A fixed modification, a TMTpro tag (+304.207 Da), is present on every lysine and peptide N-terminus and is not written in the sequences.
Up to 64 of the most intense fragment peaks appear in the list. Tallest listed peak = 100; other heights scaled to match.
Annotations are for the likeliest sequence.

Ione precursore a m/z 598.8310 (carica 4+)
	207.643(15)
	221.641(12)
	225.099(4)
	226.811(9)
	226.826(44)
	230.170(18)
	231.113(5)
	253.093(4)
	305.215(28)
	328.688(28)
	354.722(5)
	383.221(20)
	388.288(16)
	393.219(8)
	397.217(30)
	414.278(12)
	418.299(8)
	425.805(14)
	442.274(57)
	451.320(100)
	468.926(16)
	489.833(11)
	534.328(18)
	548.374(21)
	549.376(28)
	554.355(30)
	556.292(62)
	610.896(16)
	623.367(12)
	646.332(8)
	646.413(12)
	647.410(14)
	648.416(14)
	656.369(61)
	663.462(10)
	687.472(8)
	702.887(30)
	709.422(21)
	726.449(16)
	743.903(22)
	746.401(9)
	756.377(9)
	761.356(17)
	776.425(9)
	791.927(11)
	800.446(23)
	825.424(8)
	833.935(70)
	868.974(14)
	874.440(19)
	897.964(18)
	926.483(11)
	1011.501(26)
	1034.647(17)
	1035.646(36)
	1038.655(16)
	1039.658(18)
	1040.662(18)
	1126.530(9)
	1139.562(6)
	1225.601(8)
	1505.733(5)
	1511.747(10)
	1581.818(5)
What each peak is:
y1 +K	451.320
y3 +QF	726.449
y9^2+	743.903
y10^2+ +L	800.446
y11^2+ +H	868.974
y12^2+ +D	926.483
b1 +H	442.274
b1^2+	221.641
b3 +VD	656.369
b3^2+	328.688
b4^2+ +H	397.217
b7^3+ +LDR	393.219
b9^2+ +LN	702.887
b9^3+	468.926
b10^2+ +F	776.425
b11^2+ +D	833.935
b11^3+	556.292
b12^2+ +Q	897.964
y3-17	709.422
y10-17^2+	791.927
b11-17^2+	825.424
a1	414.278
int DH-28	225.099
int DH	253.093
tag ion	305.215
Assignment: HVDHLDRLNFDQFK (0.99)
Mods: only the fixed ones
Chemical formula: C96[13C]14H168N26[15N]4O29
Calculated mass: 2391.2945 Da
Error: +0.2 ppm
Matched intensity: 54%
Backbone bonds with an ion: 11 of 13
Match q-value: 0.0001
Neutral mass: 2391.295 Da
Order not shown by the fragments: D6-R7, L8-N9

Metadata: Proteins were digested with trypsin. Data acquired on Orbitrap Fusion Lumos.